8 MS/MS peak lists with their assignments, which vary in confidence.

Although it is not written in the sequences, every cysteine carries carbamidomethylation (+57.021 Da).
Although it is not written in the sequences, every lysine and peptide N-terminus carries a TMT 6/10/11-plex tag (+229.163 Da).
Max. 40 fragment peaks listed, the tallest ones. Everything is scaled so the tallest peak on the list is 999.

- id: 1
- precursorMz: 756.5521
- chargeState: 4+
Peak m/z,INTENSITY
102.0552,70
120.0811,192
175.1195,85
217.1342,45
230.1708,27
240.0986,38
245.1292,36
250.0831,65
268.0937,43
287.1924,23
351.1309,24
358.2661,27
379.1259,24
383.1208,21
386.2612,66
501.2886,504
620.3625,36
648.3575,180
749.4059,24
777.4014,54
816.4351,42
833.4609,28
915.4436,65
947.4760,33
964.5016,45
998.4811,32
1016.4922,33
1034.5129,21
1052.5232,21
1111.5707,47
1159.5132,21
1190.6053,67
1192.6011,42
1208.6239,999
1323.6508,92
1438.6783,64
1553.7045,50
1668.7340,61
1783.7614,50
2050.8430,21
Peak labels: 102.0552 immonium E, 120.0811 immonium F, 175.1195 y1, 217.1342 internal-PF-CO, 230.1708 intact tag, 245.1292 internal-PF, 287.1924 b1, 358.2661 a2, 386.2612 b2, 501.2886 b3, 620.3625 a4, 648.3575 b4, 749.4059 a5, 777.4014 b5, 816.4351 y7-NH3, 833.4609 y7, 947.4760 y8-NH3, 964.5016 y8, 1111.5707 y9, 1190.6053 y10-H2O, 1208.6239 y10, 1323.6508 y11, 1438.6783 y12, 1553.7045 y13, 1668.7340 y14, 1783.7614 y15
Sequence: GVDFES(ph)S(ph)EDDDDDPFMNTSSLRR, confident, 99%
Intensity explained: 86%; Stretches of unproven order: S6-E8, N17-R22

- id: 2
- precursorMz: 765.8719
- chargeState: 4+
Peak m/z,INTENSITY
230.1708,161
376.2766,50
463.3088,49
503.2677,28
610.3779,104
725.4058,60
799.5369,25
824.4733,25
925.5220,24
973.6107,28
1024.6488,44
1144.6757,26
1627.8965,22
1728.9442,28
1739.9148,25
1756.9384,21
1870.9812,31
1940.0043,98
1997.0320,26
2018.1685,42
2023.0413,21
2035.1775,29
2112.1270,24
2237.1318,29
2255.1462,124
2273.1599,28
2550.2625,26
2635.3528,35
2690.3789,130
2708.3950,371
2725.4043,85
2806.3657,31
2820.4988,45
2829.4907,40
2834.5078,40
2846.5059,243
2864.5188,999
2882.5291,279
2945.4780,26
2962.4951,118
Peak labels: 230.1708 intact tag, 376.2766 y1, 463.3088 y2, 503.2677 b3, 610.3779 y3, 725.4058 y4, 824.4733 y5, 925.5220 y6, 973.6107 b5, 1144.6757 b7, 1627.8965 b13-H3PO4, 1756.9384 b14-H3PO4, 1870.9812 b15-H3PO4
Sequence: SGEIKGNGS(ph)GGSRENS(ph)TVDFSK, tentative, 45%; alternatively SGEIKGNGSGGS(ph)RENS(ph)TVDFSK, tentative, 40%
These differ only in where the modification sits.

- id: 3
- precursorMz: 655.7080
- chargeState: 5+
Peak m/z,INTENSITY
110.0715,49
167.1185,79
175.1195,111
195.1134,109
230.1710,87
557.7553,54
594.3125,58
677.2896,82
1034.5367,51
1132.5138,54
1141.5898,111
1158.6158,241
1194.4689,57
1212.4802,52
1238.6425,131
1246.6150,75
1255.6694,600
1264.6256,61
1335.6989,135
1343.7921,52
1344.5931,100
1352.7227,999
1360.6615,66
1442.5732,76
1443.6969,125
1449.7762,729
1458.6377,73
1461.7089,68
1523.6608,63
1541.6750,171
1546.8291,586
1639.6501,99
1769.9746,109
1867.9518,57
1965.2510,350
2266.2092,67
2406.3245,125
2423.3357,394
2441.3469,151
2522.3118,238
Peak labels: 110.0715 immonium H, 167.1185 internal-PP-CO, 175.1195 y1, 195.1134 internal-PP, 230.1710 intact tag, 1132.5138 b8-H3PO4, 1141.5898 y10-NH3, 1158.6158 y10, 1212.4802 b8-H2O, 1238.6425 y11-NH3, 1255.6694 y11, 1335.6989 y12-NH3, 1344.5931 b10-H3PO4, 1352.7227 y12, 1442.5732 b10, 1449.7762 y13, 1458.6377 b11-H3PO4, 1546.8291 y14, 1639.6501 b12-H2O
Sequence: QRS(ph)HSGTS(ph)PDNTAPPPPPPRPQPSHSR, doubtful, 35%; alternatively QRSHS(ph)GTS(ph)PDNTAPPPPPPRPQPSHSR, doubtful, 30%; alternatively QRS(ph)HS(ph)GTSPDNTAPPPPPPRPQPSHSR, doubtful, 10%; alternatively QRSHSGT(ph)S(ph)PDNTAPPPPPPRPQPSHSR, doubtful, 5%
These differ only in where the modification sits.

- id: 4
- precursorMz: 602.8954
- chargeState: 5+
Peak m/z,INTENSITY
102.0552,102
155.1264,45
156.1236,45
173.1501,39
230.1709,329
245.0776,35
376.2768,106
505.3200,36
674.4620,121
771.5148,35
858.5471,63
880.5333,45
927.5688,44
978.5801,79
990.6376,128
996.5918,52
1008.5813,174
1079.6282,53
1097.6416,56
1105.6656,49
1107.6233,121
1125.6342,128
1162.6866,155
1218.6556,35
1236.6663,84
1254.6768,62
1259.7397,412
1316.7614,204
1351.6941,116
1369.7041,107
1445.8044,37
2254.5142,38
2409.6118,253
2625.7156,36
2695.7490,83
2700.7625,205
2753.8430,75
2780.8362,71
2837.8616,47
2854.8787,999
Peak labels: 102.0552 immonium E, 230.1709 intact tag, 376.2768 y1, 505.3200 y2, 674.4620 b2, 771.5148 b3, 858.5471 b4, 927.5688 b5-H3PO4, 990.6376 y4, 1105.6656 y5, 1162.6866 y6, 1259.7397 y7, 1316.7614 y8, 1445.8044 y9
Sequence: SKPSS(ph)S(ph)EEDEGPGDKQEK, fairly confident, 95%
Intensity explained: 37%; Stretches of unproven order: S1-K2, S5-D9, K15-Q16

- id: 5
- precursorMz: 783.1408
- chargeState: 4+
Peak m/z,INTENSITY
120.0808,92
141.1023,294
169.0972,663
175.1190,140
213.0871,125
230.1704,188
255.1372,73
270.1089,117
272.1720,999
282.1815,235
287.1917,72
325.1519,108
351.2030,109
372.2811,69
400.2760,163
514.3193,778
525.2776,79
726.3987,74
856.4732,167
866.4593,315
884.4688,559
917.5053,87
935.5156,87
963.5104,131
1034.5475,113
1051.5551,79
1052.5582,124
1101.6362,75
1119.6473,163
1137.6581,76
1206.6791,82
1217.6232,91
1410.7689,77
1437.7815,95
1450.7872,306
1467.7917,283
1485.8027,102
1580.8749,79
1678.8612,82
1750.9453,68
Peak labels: 120.0808 immonium F, 141.1023 internal-PA-CO, 169.0972 internal-PA, 175.1190 y1, 213.0871 internal-PD, 230.1704 intact tag, 270.1089 internal-PDG, 272.1720 y2, 282.1815 internal-PAL, 287.1917 b1, 372.2811 a2, 400.2760 b2, 514.3193 b3, 525.2776 y5-H3PO4, 726.3987 b5, 856.4732 a7, 866.4593 b7-H2O, 884.4688 b7, 963.5104 b8-H2O, 1034.5475 b9-H2O, 1052.5582 b9, 1137.6581 y9-H3PO4, 1217.6232 y9-H2O, 1678.8612 y14-H3PO4
Sequence: GLNPDGTPALSTLGGFS(ph)PASKPSS(ph)PR, doubtful, 35%; alternatively GLNPDGTPALS(ph)TLGGFSPASKPSS(ph)PR, doubtful, 25%; alternatively GLNPDGTPALST(ph)LGGFSPASKPSS(ph)PR, doubtful, 15%; alternatively GLNPDGTPALSTLGGFS(ph)PASKPS(ph)SPR, doubtful, 5%
These differ only in where the modification sits.

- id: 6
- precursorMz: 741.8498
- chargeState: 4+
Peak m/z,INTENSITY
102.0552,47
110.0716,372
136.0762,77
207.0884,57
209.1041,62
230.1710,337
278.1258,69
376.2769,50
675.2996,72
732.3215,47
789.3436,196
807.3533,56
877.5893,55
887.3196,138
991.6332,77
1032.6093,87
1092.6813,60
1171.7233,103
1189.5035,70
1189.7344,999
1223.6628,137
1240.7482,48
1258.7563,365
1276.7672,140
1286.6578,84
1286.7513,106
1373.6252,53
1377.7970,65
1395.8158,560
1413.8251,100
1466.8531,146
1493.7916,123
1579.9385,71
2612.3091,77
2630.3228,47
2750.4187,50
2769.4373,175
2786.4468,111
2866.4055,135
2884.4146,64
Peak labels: 102.0552 immonium E, 110.0716 immonium H, 209.1041 internal-AH, 230.1710 intact tag, 376.2769 y1, 675.2996 b4-H3PO4, 732.3215 b5-H3PO4, 789.3436 b6-H3PO4, 877.5893 y4, 887.3196 b6, 991.6332 y5, 1092.6813 y6, 1171.7233 y7-H2O, 1189.5035 b10-H3PO4, 1189.7344 y7, 1258.7563 y8-H3PO4, 1373.6252 b12-H3PO4, 1395.8158 y9-H3PO4, 1466.8531 y10-H3PO4, 1493.7916 y9, 1579.9385 y11-H3PO4
Sequence: T(ph)CSDGGPSSELAHS(ph)PTNSGKK, tentative, 60%; alternatively TCS(ph)DGGPSSELAHS(ph)PTNSGKK, doubtful, 35%
These differ only in where the modification sits.

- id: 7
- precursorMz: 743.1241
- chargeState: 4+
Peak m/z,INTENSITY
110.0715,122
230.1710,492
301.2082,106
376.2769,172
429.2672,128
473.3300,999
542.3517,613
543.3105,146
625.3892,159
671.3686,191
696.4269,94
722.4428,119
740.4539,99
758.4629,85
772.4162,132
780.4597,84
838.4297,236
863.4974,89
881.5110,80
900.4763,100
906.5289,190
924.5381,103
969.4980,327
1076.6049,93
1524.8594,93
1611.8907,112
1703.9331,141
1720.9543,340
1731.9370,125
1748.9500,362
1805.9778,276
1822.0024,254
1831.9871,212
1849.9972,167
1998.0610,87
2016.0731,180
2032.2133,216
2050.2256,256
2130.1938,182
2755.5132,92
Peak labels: 110.0715 immonium H, 230.1710 intact tag, 301.2082 b1, 376.2769 y1, 429.2672 b2, 473.3300 y2, 542.3517 y3-H3PO4, 543.3105 b4, 671.3686 b5, 740.4539 y5-H3PO4, 772.4162 b6, 780.4597 internal-PTKSH, 838.4297 y5, 881.5110 internal-PTKSHT, 900.4763 b7, 924.5381 y7-H3PO4, 969.4980 b8-H3PO4, 1524.8594 b11-H3PO4, 1611.8907 b12-H3PO4, 1748.9500 b13-H3PO4, 1849.9972 b14-H3PO4
Sequence: AQGGQTQS(ph)PTKSHTPSPTS(ph)PK, leaning, 70%; alternatively AQGGQTQSPTKSHT(ph)PSPTS(ph)PK, doubtful, 10%; alternatively AQGGQTQSPTKS(ph)HTPSPTS(ph)PK, doubtful, 5%; alternatively AQGGQTQSPT(ph)KSHTPSPTS(ph)PK, doubtful, 5%
These differ only in where the modification sits.

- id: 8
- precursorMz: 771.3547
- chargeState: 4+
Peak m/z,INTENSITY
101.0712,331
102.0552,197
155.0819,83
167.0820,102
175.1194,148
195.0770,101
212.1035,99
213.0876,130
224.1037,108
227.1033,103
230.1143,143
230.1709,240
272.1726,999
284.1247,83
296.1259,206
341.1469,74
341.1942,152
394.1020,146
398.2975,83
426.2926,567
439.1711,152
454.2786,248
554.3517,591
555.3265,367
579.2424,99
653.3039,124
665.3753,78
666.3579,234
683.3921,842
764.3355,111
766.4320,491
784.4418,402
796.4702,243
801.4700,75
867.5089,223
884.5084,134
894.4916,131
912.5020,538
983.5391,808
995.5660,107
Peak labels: 101.0712 immonium Q, 102.0552 immonium E, 155.0819 internal-PG, 175.1194 y1, 212.1035 internal-TQ-H2O, 227.1033 internal-PE, 230.1143 internal-TQ, 230.1709 intact tag, 272.1726 y2, 284.1247 internal-PGE, 341.1942 y3-H3PO4, 394.1020 internal-PES(ph), 398.2975 a2, 426.2926 b2, 439.1711 y3, 454.2786 y4-H3PO4, 554.3517 b3, 555.3265 y5-H3PO4, 653.3039 y5, 683.3921 b4, 764.3355 y6-NH3, 766.4320 b5-H2O, 784.4418 b5, 796.4702 y7-H3PO4, 867.5089 y8-H3PO4, 884.5084 a6, 894.4916 b6-H2O, 912.5020 b6, 983.5391 b7, 995.5660 y9-H3PO4
Sequence: PVQETQAPES(ph)PGENSEQALQTLS(ph)PR, fairly confident, 85%; alternatively PVQETQAPESPGENS(ph)EQALQTLS(ph)PR, doubtful, 15%
These differ only in where the modification sits.
Intensity explained: 88%; Stretches of unproven order: P1-V2, P8-Q20, T21-L22

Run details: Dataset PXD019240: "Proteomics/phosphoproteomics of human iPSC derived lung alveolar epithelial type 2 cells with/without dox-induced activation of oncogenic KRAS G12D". The analysed material came from Homo sapiens. enzyme=trypsin. The peptides were measured on Q Exactive HF-X. Fragments with a clear isotope pattern were recalculated as singly charged ions.